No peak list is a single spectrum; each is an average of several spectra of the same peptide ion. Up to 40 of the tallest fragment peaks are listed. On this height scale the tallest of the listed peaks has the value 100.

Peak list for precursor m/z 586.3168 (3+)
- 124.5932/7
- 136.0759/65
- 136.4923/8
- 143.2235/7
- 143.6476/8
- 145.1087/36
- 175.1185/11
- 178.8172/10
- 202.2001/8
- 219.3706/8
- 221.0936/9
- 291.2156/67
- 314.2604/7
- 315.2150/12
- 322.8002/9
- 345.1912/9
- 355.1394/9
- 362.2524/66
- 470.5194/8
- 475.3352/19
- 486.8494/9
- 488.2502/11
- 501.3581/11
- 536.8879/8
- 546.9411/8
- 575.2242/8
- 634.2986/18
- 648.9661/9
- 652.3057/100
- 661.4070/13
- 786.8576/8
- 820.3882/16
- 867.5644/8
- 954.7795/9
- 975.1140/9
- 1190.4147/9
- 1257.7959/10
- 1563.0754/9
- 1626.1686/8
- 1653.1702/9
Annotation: b4 652.3057 | y1 291.2156 | y2 362.2524 | Y immonium 136.0759 | cleaved tag 145.1087 | y3 475.3352 | b4-H2O 634.2986 | b6 820.3882 | y5 661.4070 | internal YG 221.0936
What it could be:
1) (itraq4)-YETNPALYGELAK(itraq4) - 99%
Modified residues: an iTRAQ 4-plex tag on the N-terminus and an iTRAQ 4-plex tag on K13
Theoretical neutral mass: 1755.9287 Da
Intensity explained: 61%
Order not shown by the fragments: Y1-N4, P5-A6, L7-Y8, G9-E10

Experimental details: Taxon: Arabidopsis thaliana. Fragmentation = HCD.